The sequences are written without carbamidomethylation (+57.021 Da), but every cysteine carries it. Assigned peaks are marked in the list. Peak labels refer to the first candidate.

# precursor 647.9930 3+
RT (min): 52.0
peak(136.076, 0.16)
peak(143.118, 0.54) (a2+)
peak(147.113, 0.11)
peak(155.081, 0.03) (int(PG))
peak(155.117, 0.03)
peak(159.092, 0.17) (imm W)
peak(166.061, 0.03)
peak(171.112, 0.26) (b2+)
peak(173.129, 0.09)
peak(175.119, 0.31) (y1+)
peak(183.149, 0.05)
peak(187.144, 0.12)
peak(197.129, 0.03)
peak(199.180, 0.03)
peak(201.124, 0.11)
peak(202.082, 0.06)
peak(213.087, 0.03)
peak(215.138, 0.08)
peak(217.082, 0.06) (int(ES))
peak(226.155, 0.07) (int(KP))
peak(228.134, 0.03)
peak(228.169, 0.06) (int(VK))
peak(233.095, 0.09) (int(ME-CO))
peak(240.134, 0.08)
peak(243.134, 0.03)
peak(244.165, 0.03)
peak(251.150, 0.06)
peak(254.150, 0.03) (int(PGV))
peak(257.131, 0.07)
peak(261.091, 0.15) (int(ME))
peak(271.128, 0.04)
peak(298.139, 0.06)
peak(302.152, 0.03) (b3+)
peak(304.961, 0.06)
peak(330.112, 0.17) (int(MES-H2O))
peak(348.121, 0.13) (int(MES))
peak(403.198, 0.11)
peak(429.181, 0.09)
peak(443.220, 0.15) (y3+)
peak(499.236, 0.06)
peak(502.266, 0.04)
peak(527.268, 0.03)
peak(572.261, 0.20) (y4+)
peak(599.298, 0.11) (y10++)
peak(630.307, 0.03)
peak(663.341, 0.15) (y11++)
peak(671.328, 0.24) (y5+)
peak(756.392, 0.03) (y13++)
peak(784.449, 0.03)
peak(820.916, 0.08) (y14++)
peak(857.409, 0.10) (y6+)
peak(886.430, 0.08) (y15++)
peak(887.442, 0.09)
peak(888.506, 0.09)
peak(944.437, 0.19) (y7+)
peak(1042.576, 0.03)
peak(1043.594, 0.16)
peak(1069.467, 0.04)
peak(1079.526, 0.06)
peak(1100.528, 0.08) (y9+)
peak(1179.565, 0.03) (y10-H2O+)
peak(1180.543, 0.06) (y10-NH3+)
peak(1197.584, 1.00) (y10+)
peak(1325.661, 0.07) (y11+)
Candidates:
1. AVMESVKPGVSWVEMHR | 0.99
PTMs: none | Monoisotopic mass: 1940.9601 Da | Precursor error: -1.5 ppm | Explained intensity: 68% | Cleavages seen: 12 of 16 | Protein match: Xaa-Pro dipeptidase (DPMN_175637, A0A9D4IG83) | Species: Dreissena polymorpha | Neutral mass: 1940.957 Da | Residues whose order the peaks leave open: A1-V2, S5-V6, G9-V10, M15-H16

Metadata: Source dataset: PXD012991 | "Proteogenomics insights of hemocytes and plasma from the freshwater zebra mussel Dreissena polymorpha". Origin (species): Dreissena polymorpha. Protease: trypsin. The mass spectrometer was Q Exactive.